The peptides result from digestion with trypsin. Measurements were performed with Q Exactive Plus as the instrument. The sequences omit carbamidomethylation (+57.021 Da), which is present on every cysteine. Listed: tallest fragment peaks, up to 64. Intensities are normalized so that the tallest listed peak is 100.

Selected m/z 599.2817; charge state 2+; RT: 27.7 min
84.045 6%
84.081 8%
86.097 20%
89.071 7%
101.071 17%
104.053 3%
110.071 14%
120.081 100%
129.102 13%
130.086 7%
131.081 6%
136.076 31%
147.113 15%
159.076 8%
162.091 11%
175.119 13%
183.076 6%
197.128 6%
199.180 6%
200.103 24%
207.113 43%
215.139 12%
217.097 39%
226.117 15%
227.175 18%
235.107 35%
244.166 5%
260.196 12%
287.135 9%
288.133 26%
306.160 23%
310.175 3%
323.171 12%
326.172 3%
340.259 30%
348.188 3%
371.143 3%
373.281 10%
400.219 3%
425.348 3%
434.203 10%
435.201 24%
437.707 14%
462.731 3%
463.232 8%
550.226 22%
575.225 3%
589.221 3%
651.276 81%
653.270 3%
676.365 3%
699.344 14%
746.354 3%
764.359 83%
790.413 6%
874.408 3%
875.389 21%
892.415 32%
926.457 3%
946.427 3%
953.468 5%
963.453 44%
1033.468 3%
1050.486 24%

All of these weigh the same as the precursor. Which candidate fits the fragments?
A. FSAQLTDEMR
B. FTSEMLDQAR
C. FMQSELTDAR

Pick A, FSAQLTDEMR.

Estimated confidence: 99%
Peaks accounted for:
m/z 175.119: y1
m/z 306.160: y2
m/z 435.201: y3
m/z 550.226: y4
m/z 651.276: y5
m/z 764.359: y6
m/z 963.453: y8
m/z 1050.486: y9
m/z 235.107: b2
m/z 434.203: b4
m/z 746.354: y6-H2O
m/z 437.707: y7-H2O^2+
m/z 946.427: y8-NH3
m/z 1033.468: y9-NH3
m/z 217.097: b2-H2O
m/z 288.133: b3-H2O
m/z 207.113: a2
m/z 131.081: internal SA-CO
m/z 159.076: internal SA
m/z 197.128: internal LT-H2O
m/z 200.103: internal AQ
m/z 215.139: internal LT
m/z 287.135: internal SAQ
m/z 400.219: internal SAQL
m/z 84.045: Imm-E-H2O
m/z 86.097: Imm-L/I
m/z 101.071: Imm-Q
m/z 104.053: Imm-M
m/z 120.081: Imm-F